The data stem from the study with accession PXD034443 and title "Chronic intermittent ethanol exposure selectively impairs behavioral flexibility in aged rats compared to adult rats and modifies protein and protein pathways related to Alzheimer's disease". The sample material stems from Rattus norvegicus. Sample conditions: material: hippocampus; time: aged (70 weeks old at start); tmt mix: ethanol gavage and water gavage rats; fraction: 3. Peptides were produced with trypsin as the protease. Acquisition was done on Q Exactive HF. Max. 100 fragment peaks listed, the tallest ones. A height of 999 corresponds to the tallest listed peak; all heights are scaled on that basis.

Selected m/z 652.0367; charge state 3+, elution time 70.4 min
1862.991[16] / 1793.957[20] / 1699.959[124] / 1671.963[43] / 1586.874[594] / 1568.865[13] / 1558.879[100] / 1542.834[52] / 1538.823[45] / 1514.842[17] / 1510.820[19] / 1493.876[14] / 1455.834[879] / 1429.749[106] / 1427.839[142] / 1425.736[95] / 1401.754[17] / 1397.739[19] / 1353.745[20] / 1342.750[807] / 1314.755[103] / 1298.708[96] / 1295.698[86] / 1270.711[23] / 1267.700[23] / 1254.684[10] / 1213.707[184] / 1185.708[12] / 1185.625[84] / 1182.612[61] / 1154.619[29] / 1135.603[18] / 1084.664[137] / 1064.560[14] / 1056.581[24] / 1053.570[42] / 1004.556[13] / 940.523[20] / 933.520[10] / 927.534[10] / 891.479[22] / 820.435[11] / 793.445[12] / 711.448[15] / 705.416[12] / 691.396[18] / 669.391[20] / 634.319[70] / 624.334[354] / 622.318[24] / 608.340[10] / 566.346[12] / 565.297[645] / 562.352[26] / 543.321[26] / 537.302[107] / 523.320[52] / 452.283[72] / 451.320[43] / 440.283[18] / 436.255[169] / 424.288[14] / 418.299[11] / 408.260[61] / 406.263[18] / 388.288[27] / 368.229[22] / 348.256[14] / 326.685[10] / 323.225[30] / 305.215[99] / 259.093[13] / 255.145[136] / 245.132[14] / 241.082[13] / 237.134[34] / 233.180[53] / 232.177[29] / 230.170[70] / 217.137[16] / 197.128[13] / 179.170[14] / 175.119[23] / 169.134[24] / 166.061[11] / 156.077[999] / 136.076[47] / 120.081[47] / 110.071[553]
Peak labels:
* 156.077 = y1
* 1455.834 = b7
* 1342.750 = b6
* 1586.874 = b8
* 110.071 = H immonium
* 1213.707 = b5
* 1427.839 = a7
* 1084.664 = b4
* 255.145 = y2
* 1699.959 = b9
* 1314.755 = a6
* 1558.879 = a8
* 305.215 = intact tag
* 452.283 = b1
* 523.320 = b2
* 120.081 = F immonium
* 1671.963 = a9
* 237.134 = y2-H2O
* 562.352 = internal EK(+304.21)
* 368.229 = y3
* 691.396 = internal EK(+304.21)E
* 217.137 = internal LM-CO
* 424.288 = a1
* 245.132 = internal LM
* 241.082 = internal EE-H2O
* 1568.865 = b8-H2O
* 259.093 = internal EE
* 1185.708 = a5
* 820.435 = internal EK(+304.21)EE
Peptide: (+304.21)-FAEK(+304.21)EELMLVH
Probability correct: 99%
Modifications: a TMTpro tag on the N-terminus and a TMTpro tag on K4 | Chemical formula: C77[13C]14H146N16[15N]4O24S | Bonds covered: 9 of 10 | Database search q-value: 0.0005 | Protein match: Protein deacetylase HDAC6 (Hdac6, A0A8I6GM68) | Taxon: Rattus norvegicus | Measured neutral mass: 1953.088 Da | Specificity: one end was not made by the enzyme